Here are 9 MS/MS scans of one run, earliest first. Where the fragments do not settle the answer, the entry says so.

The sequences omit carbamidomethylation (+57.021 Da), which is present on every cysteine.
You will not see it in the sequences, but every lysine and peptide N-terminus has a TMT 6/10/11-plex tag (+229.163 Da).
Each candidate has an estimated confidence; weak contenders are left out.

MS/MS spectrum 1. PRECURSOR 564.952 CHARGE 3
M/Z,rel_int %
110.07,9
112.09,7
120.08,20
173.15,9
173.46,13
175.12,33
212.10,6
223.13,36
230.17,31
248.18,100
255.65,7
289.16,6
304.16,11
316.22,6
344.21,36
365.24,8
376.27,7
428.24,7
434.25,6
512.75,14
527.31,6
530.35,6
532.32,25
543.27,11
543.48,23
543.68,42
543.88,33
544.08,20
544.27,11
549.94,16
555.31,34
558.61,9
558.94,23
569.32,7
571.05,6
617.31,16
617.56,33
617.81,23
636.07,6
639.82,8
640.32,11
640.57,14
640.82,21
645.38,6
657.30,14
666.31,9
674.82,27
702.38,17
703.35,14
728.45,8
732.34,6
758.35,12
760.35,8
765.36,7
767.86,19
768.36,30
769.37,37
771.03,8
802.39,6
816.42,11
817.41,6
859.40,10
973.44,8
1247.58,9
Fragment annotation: 112.09 [R-NH3 immonium]; 120.08 [F immonium]; 175.12 [y(1)]; 223.13 [y(3)^2]; 230.17 [whole tag]; 316.22 [a(1)]; 344.21 [b(1)]; 428.24 [y(3)-NH3]; 527.31 [a(3)]; 555.31 [b(3)]; 558.61 [prec-H2O^3]; 558.94 [prec-NH3^3]; 657.30 [y(5)-NH3]; 666.31 [y(11)-NH3^2]; 674.82 [y(11)^2]; 702.38 [b(4)]; 758.35 [y(6)-NH3]; 816.42 [b(5)]; 859.40 [y(7)-NH3]; 973.44 [y(8)-NH3]; 1247.58 [b(9)]
Leading candidate: NPNFNTTNDNRR isolated at M+1, confident, 99%

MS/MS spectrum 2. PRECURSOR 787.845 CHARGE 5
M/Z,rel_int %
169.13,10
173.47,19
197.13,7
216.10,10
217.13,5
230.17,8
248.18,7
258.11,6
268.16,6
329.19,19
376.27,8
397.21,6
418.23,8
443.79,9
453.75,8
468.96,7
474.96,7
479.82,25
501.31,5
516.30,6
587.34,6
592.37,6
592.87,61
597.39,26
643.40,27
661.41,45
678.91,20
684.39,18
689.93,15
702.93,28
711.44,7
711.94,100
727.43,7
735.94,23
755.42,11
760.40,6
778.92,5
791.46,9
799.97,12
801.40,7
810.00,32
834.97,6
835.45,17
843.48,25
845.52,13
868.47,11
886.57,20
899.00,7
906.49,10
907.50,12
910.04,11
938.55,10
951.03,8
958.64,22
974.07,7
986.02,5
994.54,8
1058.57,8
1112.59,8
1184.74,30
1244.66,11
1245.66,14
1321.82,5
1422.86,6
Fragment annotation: 169.13 [PV-CO internal]; 197.13 [PV internal]; 216.10 [SQ internal]; 230.17 [whole tag]; 258.11 [AEG internal]; 268.16 [PVA internal]; 376.27 [y(1)]; 397.21 [TPTP internal]; 443.79 [b(4)^2]; 479.82 [y(4)^2]; 592.87 [y(6)^2]; 597.39 [b(7)^2]; 643.40 [y(7)^2]; 661.41 [b(8)^2]; 678.91 [y(8)^2]; 702.93 [b(9)-H2O^2]; 711.94 [b(9)^2]; 727.43 [y(9)-NH3^2]; 735.94 [y(9)^2]; 791.46 [y(10)-NH3^2]; 799.97 [y(10)^2]; 810.00 [b(11)^2]; 834.97 [y(11)-NH3^2]; 843.48 [y(11)^2]; 845.52 [b(12)^2]; 886.57 [b(4)]; 899.00 [y(12)-NH3^2]; 907.50 [y(12)^2]; 910.04 [b(13)^2]; 938.55 [b(14)^2]; 951.03 [y(13)^2]; 958.64 [y(4)]; 974.07 [b(15)^2]; 994.54 [y(14)^2]; 1058.57 [y(16)^2]; 1184.74 [y(6)]; 1321.82 [b(8)]; 1422.86 [b(9)]
Leading candidate: KTPTPPLQTPVAEGASSQSQNATPEPQKK isolated at M+1, confident, 99%

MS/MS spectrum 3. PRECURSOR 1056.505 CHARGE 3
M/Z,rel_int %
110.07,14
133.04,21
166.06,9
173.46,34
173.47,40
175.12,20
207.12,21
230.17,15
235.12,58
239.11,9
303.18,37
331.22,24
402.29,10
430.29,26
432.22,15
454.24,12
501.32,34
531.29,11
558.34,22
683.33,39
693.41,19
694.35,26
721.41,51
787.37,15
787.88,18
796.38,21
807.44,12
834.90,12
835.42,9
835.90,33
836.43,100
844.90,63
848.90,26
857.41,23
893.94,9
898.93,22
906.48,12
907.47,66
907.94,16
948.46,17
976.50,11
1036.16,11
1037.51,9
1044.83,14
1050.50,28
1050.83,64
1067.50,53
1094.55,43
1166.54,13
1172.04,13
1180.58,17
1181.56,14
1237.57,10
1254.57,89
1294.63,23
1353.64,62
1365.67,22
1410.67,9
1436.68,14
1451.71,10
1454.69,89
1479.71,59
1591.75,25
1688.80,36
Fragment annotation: 110.07 [H immonium]; 133.04 [C(cam) immonium]; 175.12 [y(1)]; 207.12 [PH-CO internal]; 230.17 [whole tag]; 235.12 [PH internal]; 239.11 [HT internal]; 303.18 [y(2)]; 331.22 [b(1)]; 402.29 [a(2)]; 430.29 [b(2)]; 432.22 [y(3)]; 501.32 [b(3)]; 531.29 [y(4)]; 558.34 [b(4)]; 693.41 [a(5)]; 694.35 [y(5)]; 721.41 [b(5)]; 787.37 [y(13)-H2O^2]; 787.88 [y(13)-H2O^2 13C]; 796.38 [y(13)^2]; 807.44 [y(6)]; 835.90 [y(14)-H2O^2]; 836.43 [b(6)]; 844.90 [y(14)^2]; 848.90 [b(14)-NH3^2]; 857.41 [b(14)^2]; 898.93 [b(15)-H2O^2]; 907.47 [b(7)]; 907.94 [b(15)^2]; 948.46 [b(16)-H2O^2]; 1050.50 [prec-H2O^3]; 1050.83 [prec-NH3^3]; 1067.50 [b(8)]; 1094.55 [y(9)]; 1166.54 [y(20)^2]; 1172.04 [b(20)-H2O^2]; 1180.58 [b(9)]; 1254.57 [y(10)]; 1294.63 [b(10)]; 1353.64 [y(11)]; 1365.67 [b(11)]; 1436.68 [y(12)-H2O]; 1451.71 [a(12)]; 1454.69 [y(12)]; 1479.71 [b(12)]; 1591.75 [y(13)]; 1688.80 [y(14)]
Leading candidate: TVAGYN[Deamidated]ACINANPHTVCGETIYVEQR, confident, 99%

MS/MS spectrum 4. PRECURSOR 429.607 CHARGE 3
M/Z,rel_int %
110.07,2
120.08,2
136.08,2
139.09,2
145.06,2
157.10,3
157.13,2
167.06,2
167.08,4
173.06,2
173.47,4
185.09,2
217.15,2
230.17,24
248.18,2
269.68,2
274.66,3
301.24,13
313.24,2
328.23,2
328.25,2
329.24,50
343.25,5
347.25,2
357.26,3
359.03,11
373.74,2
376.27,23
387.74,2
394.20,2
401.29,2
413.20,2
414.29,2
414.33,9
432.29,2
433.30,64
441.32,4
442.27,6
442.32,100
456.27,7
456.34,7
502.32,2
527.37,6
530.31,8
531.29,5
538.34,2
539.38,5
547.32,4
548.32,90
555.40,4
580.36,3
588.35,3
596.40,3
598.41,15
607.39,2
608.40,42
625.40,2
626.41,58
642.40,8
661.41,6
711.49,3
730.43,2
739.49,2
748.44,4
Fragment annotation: 145.06 [N[Deamidated]G-CO internal]; 157.10 [PS-CO internal]; 167.08 [PS-H2O internal]; 173.06 [N[Deamidated]G internal]; 185.09 [PS internal]; 217.15 [y(2)^2]; 230.17 [whole tag]; 274.66 [y(3)^2]; 301.24 [a(1)]; 329.24 [b(1)]; 376.27 [y(1)]; 413.20 [PSLN[Deamidated] internal]; 414.33 [a(2)]; 433.30 [y(2)]; 442.32 [b(2)]; 530.31 [y(3)-H2O]; 531.29 [y(3)-NH3]; 539.38 [b(3)]; 548.32 [y(3)]; 598.41 [a(4)]; 608.40 [b(4)-H2O]; 626.41 [b(4)]; 661.41 [y(4)]; 711.49 [a(5)]; 730.43 [y(5)-H2O]; 739.49 [b(5)]; 748.44 [y(5)]
Leading candidate: VIPSLN[Deamidated]GK, confident, 99%

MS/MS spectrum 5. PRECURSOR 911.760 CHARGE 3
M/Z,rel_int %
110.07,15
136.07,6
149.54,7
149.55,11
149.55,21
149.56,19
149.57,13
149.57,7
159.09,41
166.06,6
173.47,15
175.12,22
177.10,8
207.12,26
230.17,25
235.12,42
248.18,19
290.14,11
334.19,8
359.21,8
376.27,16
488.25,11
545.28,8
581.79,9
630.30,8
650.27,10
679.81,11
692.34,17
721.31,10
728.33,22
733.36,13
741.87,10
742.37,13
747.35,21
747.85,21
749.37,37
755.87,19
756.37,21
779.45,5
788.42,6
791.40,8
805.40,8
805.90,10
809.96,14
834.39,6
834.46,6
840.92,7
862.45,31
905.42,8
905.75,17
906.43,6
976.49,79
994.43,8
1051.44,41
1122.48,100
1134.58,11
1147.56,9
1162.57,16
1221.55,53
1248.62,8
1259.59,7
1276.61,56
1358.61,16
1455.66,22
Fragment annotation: 110.07 [H immonium]; 159.09 [W immonium]; 175.12 [y(1)]; 207.12 [PH-CO internal]; 230.17 [whole tag]; 235.12 [PH internal]; 290.14 [y(2)]; 334.19 [PHV internal]; 359.21 [b(1)]; 488.25 [b(2)]; 545.28 [b(3)]; 650.27 [y(6)]; 679.81 [y(13)^2]; 692.34 [b(4)]; 721.31 [y(7)]; 728.33 [y(14)^2]; 747.35 [b(11)-NH3^2]; 747.85 [b(11)-NH3^2 13C]; 749.37 [b(5)]; 755.87 [b(11)^2]; 756.37 [b(11)^2 13C]; 805.40 [b(12)^2]; 805.90 [b(12)^2 13C]; 834.39 [y(8)]; 834.46 [a(6)]; 840.92 [b(13)^2]; 862.45 [b(6)]; 905.42 [prec-NH3^3]; 905.75 [prec-NH3^3 13C]; 976.49 [b(7)]; 994.43 [y(9)]; 1051.44 [y(10)]; 1122.48 [y(11)]; 1134.58 [a(8)]; 1162.57 [b(8)]; 1221.55 [y(12)]; 1248.62 [a(9)]; 1259.59 [b(9)-NH3]; 1276.61 [b(9)]; 1358.61 [y(13)]; 1455.66 [y(14)]
Leading candidate: EEGFGLNWNPHVAGCLASGSEDR isolated at M+2, confident, 99%

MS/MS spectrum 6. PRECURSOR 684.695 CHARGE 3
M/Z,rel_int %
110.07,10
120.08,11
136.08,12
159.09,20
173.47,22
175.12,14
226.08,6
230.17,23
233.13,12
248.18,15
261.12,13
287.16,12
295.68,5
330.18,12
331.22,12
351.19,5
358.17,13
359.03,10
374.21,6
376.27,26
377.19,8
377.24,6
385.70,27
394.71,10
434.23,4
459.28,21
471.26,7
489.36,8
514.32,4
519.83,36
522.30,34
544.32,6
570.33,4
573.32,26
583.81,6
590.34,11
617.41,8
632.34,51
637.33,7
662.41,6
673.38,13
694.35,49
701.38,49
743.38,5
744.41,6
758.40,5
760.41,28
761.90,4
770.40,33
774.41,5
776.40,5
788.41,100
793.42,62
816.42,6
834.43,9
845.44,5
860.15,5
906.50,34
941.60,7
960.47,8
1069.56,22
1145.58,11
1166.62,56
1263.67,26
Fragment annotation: 120.08 [F immonium]; 136.08 [Y immonium]; 175.12 [y(1)]; 230.17 [whole tag]; 233.13 [PY-CO internal]; 261.12 [PY internal]; 331.22 [b(1)]; 358.17 [PPY internal]; 374.21 [PYI internal]; 459.28 [b(2)]; 471.26 [PPYI internal]; 522.30 [y(4)]; 570.33 [PPYIV internal]; 573.32 [b(3)]; 583.81 [y(10)^2]; 632.34 [y(11)^2]; 637.33 [y(5)]; 673.38 [a(4)]; 694.35 [y(6)]; 701.38 [b(4)]; 760.41 [a(5)]; 770.40 [b(5)-H2O]; 788.41 [b(5)]; 793.42 [y(7)]; 906.50 [y(8)]; 1069.56 [y(9)]; 1145.58 [b(8)]; 1166.62 [y(10)]; 1263.67 [y(11)]
Leading candidate: TQNQSPPYIVGDSFLR isolated at M+1, confident, 99%

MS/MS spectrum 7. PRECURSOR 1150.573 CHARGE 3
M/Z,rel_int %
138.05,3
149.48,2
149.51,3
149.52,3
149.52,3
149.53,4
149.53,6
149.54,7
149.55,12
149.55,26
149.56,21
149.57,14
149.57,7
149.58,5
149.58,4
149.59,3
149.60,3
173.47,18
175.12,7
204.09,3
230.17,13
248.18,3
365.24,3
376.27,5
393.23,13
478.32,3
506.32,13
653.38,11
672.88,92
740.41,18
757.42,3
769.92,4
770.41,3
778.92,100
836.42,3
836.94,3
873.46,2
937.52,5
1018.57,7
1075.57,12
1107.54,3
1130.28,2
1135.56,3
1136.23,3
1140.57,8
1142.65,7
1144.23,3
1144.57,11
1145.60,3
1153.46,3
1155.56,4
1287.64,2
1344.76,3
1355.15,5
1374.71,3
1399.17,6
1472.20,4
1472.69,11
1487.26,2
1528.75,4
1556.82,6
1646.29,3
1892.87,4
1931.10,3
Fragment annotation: 175.12 [y(1)]; 230.17 [whole tag]; 365.24 [a(1)]; 393.23 [b(1)]; 478.32 [a(2)]; 506.32 [b(2)]; 653.38 [b(3)]; 672.88 [y(12)^2]; 740.41 [b(4)]; 769.92 [y(14)-H2O^2]; 770.41 [y(14)-NH3^2]; 778.92 [y(14)^2]; 1075.57 [y(10)]; 1140.57 [b(8)]; 1144.23 [prec-H2O^3]; 1144.57 [prec-NH3^3]; 1287.64 [b(9)]; 1344.76 [y(12)]; 1355.15 [y(26)^2]; 1472.20 [y(28)^2]; 1472.69 [y(28)^2 13C]; 1528.75 [y(29)^2]; 1556.82 [y(14)]; 1892.87 [b(16)]
Leading candidate: YIFSPSSEFSSSTGADPDLRPTSSLLSSQR isolated at M+1, probable, 90%

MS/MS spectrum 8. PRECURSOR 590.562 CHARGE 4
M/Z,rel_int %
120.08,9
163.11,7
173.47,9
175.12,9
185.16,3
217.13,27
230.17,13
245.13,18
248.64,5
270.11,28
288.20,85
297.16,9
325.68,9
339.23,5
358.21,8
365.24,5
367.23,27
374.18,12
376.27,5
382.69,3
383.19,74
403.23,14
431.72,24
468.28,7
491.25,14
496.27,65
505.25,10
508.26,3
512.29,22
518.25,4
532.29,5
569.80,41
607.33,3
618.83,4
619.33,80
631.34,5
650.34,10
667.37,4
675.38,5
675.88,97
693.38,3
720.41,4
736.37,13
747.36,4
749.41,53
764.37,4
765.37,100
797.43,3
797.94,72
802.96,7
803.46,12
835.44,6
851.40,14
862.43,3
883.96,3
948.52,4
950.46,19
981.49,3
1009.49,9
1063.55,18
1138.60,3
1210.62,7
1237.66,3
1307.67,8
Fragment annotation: 120.08 [F immonium]; 175.12 [y(1)]; 230.17 [whole tag]; 248.64 [b(2)^2]; 270.11 [PGD internal]; 297.16 [b(3)^2]; 325.68 [b(4)^2]; 339.23 [a(1)]; 358.21 [PFL internal]; 367.23 [b(1)]; 374.18 [b(5)-H2O^2]; 383.19 [b(5)^2]; 431.72 [b(6)^2]; 468.28 [a(2)]; 491.25 [LVDY internal]; 496.27 [b(2)]; 505.25 [b(7)^2]; 650.34 [b(4)]; 747.36 [b(5)-H2O]; 765.37 [b(5)]; 862.43 [b(6)]; 981.49 [a(7)]; 1009.49 [b(7)]
Leading candidate: HEPGDPFLVDYIDDLRAR isolated at M+2, likely, 65%

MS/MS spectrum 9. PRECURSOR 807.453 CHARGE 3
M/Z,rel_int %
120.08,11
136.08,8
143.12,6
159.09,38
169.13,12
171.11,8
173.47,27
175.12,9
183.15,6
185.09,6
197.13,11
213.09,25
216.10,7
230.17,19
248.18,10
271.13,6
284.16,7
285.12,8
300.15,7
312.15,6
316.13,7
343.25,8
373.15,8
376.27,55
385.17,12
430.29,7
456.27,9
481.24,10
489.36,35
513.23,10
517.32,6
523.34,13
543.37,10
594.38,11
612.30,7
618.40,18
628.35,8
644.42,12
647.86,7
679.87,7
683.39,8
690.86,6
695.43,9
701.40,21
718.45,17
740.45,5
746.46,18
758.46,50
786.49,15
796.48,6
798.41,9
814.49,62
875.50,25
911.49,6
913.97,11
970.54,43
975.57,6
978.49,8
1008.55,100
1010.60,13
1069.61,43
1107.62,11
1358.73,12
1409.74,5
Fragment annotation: 120.08 [F immonium]; 136.08 [Y immonium]; 175.12 [y(1)]; 230.17 [whole tag]; 284.16 [PVS internal]; 343.25 [b(1)]; 430.29 [b(2)]; 517.32 [b(3)]; 683.39 [b(5)-H2O]; 701.40 [b(5)]; 786.49 [a(6)]; 796.48 [b(6)-H2O]; 798.41 [y(6)]; 814.49 [b(6)]; 911.49 [y(7)]; 1008.55 [y(8)]; 1010.60 [b(8)]; 1107.62 [y(9)]; 1409.74 [y(12)]
Leading candidate: LSSPSLPVSNTVPLAEYLFR isolated at M+1, confident, 99%

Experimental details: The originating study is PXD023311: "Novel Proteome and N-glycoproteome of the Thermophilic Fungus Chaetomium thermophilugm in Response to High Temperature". In terms of species, the sample is from Thermochaetoides thermophila. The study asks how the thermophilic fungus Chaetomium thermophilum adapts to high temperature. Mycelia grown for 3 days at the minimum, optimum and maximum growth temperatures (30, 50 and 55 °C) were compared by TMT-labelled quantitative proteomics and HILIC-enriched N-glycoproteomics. The sample: strain: CGMCC 3.17990; material: mycelium; medium: CCM medium; time: 3 days growth; temperature: 30, 50 and 55 °C mixed in one TMT set; fraction: 12. The proteins had been digested by trypsin. Fragmentation by HCD; spectra measured on Q Exactive Plus.